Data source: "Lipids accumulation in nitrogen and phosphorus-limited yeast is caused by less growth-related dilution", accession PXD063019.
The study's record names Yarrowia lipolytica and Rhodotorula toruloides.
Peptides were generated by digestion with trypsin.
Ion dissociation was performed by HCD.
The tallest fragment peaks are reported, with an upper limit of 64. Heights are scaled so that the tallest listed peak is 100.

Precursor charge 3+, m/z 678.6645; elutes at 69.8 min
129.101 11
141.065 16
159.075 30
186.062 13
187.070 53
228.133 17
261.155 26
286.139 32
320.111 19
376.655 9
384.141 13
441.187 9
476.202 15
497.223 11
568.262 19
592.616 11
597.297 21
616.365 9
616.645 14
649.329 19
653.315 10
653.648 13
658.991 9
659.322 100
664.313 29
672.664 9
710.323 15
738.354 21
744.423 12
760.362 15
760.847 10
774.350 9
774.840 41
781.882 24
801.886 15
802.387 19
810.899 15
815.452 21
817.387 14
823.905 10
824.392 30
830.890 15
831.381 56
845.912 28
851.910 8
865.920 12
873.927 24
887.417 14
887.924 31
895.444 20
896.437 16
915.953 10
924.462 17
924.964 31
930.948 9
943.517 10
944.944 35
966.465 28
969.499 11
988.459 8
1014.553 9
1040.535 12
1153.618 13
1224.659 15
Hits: unknown
Neutral mass: 2032.972 Da